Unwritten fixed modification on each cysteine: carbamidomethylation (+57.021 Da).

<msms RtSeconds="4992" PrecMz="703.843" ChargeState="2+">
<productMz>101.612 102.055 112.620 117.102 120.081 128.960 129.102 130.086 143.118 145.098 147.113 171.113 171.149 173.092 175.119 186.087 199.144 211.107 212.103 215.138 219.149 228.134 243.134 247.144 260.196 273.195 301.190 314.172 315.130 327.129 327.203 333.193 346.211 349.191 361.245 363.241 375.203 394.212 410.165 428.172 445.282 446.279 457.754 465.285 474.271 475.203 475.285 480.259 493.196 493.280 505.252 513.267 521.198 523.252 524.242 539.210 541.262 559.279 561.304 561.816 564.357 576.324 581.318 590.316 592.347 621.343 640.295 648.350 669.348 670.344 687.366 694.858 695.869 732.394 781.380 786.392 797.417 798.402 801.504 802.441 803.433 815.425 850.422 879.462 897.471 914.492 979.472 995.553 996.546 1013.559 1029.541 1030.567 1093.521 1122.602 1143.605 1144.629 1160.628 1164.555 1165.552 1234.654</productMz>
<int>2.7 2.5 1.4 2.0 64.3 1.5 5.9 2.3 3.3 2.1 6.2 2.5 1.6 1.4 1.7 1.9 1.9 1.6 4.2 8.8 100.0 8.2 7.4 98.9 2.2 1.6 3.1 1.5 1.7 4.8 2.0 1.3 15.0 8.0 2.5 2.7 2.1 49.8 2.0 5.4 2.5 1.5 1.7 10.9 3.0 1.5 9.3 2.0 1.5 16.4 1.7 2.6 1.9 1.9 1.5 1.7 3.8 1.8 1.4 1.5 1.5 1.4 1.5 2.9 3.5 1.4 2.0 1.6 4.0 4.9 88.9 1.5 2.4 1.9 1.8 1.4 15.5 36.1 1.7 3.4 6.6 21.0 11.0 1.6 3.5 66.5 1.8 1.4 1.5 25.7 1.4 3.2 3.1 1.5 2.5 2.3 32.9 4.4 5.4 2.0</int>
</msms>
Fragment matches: 120.081 = Imm-F, 850.422 = y6, 215.138 = a2, 243.134 = b2, 147.113 = y1, 129.102 = y1-H2O, 1165.552 = y9 isotope, 1164.555 = y9, 1093.521 = y8, 102.055 = Imm-E, 130.086 = y1-NH3, 640.295 = y4, 480.259 = y3, 979.472 = y7, 314.172 = b3, 333.193 = y2
Peptide call: LEANEPLCFWK - good
PTMs: only the fixed ones
Molecular formula: C65H95N15O18S
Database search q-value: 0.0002
Order not shown by the fragments: L1-E2, P6-L7
Probable second peptide in the scan: FVFVVQPDNTLK, 2+, precursor 703.88. Ions: 247.144 = b2, 260.196 = y2, 361.245 = y3, 394.212 = b3, 475.285 = y4, 493.280 = b4, 590.316 = y5, 592.347 = b5, 687.366 = y6, 815.425 = y7, 914.492 = y8, 1013.559 = y9, 1160.628 = y10

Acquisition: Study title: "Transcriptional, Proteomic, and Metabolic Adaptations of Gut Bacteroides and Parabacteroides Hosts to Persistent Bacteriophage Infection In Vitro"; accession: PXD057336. Peptides were generated by digestion with trypsin. Data were collected with HCD fragmentation on Orbitrap Exploris 480.